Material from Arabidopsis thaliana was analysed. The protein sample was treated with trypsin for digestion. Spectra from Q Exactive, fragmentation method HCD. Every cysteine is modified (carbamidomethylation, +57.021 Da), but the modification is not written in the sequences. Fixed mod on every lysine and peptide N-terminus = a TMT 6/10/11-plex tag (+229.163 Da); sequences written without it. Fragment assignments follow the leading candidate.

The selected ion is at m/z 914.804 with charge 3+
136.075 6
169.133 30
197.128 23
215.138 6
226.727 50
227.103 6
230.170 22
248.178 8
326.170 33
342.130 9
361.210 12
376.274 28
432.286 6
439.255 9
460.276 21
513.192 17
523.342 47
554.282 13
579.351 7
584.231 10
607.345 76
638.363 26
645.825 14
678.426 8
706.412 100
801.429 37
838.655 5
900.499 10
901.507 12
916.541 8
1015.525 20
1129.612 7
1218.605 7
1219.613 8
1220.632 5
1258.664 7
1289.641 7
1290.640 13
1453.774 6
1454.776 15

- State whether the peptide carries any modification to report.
  No reportable modification.

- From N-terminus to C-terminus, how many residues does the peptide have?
  Number of residues: 20.

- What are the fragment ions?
  376.274: y1, 523.342: y2, 638.363: y3, 801.429: y4, 900.499: y5, 1015.525: y6, 1453.774: y10, 361.210: b1, 460.276: b2, 607.345: b3, 706.412: b4, 1218.605: b9, 1289.641: b10, 432.286: a2, 579.351: a3, 678.426: a4, 169.133: VP-CO internal, 197.128: VP internal, 227.103: PE internal, 326.170: VPE internal, 342.130: PED internal, 439.255: PVEL internal, 513.192: PEDGN internal, 554.282: PVELD internal, 584.231: PEDGNA internal, 136.075: immonium Y, 230.170: intact tag, 1219.613: b9 13C, 1220.632: b9 13C2

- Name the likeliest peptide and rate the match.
  MVFVPEDGNAPVELDVYDFK [firm]

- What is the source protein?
  Isocitrate dehydrogenase [NADP], chloroplastic/mitochondrial (At5g14590, Q8LPJ5), residues 226 to 245; the same sequence is also encoded elsewhere (other genes: 2).

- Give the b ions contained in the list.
  b1, b2, b3, b4, b9 and b10.